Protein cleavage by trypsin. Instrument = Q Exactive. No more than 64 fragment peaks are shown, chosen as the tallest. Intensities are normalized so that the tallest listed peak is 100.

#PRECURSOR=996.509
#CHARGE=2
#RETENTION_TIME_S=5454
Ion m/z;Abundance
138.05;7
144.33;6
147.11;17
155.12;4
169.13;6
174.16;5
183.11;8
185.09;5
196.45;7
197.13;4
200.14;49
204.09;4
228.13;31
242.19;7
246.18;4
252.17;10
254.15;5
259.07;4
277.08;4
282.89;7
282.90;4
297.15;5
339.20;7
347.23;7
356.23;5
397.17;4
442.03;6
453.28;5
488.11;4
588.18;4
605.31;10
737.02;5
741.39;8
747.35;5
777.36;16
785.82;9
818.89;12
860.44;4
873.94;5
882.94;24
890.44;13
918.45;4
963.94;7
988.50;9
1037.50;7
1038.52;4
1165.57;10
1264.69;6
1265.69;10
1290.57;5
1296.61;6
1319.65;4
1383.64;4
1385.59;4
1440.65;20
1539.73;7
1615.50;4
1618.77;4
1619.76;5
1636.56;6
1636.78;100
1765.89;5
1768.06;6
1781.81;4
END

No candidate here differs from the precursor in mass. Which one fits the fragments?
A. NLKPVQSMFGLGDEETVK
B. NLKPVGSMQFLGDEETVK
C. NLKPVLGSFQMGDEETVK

B: NLKPVGSMQFLGDEETVK.

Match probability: 0.99
Ion assignments: 147.11 y1; 169.13 int. PV-CO; 197.13 int. PV; 200.14 a2; 228.13 b2; 242.19 int. LK; 246.18 y2; 254.15 int. PVG; 339.20 b3-NH3; 347.23 y3; 356.23 b3; 453.28 b4; 605.31 y5; 777.36 y7; 818.89 y15 2+; 873.94 y16-H2O 2+; 882.94 y16 2+; 890.44 y8; 1037.50 y9; 1165.57 y10; 1296.61 y11; 1383.64 y12; 1440.65 y13; 1539.73 y14; 1618.77 y15-H2O; 1619.76 y15-NH3; 1636.78 y15